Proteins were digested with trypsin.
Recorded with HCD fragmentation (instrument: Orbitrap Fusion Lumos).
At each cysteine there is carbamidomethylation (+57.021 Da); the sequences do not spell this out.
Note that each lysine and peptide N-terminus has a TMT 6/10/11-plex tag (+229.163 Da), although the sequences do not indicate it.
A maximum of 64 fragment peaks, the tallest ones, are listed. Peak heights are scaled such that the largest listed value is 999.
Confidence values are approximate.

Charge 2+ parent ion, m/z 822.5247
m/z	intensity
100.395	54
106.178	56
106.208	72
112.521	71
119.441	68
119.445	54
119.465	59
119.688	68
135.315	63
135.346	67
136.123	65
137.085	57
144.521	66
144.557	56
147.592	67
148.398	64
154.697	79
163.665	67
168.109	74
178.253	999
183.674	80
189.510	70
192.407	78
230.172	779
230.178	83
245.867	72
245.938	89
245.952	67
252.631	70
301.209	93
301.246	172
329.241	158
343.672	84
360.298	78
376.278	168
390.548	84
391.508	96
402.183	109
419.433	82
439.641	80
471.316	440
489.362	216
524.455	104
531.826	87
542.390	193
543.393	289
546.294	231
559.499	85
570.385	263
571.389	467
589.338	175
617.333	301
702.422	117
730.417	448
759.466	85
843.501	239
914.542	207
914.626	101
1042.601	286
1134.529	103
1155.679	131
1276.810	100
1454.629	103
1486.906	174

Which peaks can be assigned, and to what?
376.278	y1
489.362	y2
914.626	y6
329.241	b1
546.294	b3
617.333	b4
730.417	b5
843.501	b6
914.542	b7
1042.601	b8
1155.679	b9
301.246	a1
589.338	a4
702.422	a5
402.183	int GCAI
230.172	tag ion

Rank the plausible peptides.
VGCAILAQLLK
Match probability: 99%

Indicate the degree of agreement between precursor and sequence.
The m/z calculates to 822.5178, so the error is +8.4 ppm.